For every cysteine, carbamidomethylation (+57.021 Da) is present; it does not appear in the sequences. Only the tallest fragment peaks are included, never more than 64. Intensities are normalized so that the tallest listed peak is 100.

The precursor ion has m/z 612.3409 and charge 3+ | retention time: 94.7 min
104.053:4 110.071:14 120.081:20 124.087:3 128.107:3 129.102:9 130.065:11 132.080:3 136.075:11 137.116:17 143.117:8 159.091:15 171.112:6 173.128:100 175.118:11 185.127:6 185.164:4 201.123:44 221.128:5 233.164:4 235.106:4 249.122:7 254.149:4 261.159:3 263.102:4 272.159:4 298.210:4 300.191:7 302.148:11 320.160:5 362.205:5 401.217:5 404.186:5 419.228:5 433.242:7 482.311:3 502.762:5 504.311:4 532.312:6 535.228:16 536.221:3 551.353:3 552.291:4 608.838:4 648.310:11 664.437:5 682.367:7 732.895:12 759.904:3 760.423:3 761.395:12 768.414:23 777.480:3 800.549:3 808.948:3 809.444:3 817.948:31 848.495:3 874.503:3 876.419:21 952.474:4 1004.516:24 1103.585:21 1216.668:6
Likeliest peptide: SLVATFIVKDLLMNDR
Conf.: confident, 99%
Alternative assignments: none in contention
Molecular formula: C82H139N21O24S; Monoisotopic mass: 1834.0023 Da; Mass error: -0.8 ppm; Explained intensity: 75%; Bonds covered: 13 of 15
Annotated peaks:
104.053 4 imm. M
110.071 14 ?
120.081 20 imm. F
124.087 3 ?
128.107 3 ?
129.102 9 ?
130.065 11 ?
132.080 3 ?
136.075 11 ?
137.116 17 ?
143.117 8 int(VA-CO)
159.091 15 ?
171.112 6 int(VA)
173.128 100 a2
175.118 11 y1
185.127 6 ?
185.164 4 ?
201.123 44 b2
221.128 5 int(TF-CO)
233.164 4 int(FI-CO)
235.106 4 ?
249.122 7 int(TF)
254.149 4 int(VAT-H2O)
261.159 3 int(FI)
263.102 4 ?
272.159 4 int(VAT)
298.210 4 ?
300.191 7 b3
302.148 11 int(ATF-H2O)
320.160 5 int(ATF)
362.205 5 int(TFI)
401.217 5 ?
404.186 5 y3
419.228 5 int(VATF)
433.242 7 int(ATFI)
482.311 3 ?
502.762 5 y8^2+
504.311 4 ?
532.312 6 ?
535.228 16 y4
536.221 3 ?
551.353 3 ?
552.291 4 y9^2+
608.838 4 y10^2+
648.310 11 y5
664.437 5 ?
682.367 7 y11^2+
732.895 12 y12^2+
759.904 3 y13-NH3^2+
760.423 3 ?
761.395 12 y6
768.414 23 y13^2+
777.480 3 ?
800.549 3 ?
808.948 3 y14-H2O^2+
809.444 3 y14-H2O^2+ isotope
817.948 31 y14^2+
848.495 3 ?
874.503 3 ?
876.419 21 y7
952.474 4 ?
1004.516 24 y8
1103.585 21 y9
1216.668 6 y10

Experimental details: The sample is from Homo sapiens. Proteolytic enzyme: trypsin. Tandem mass spectra were obtained by HCD.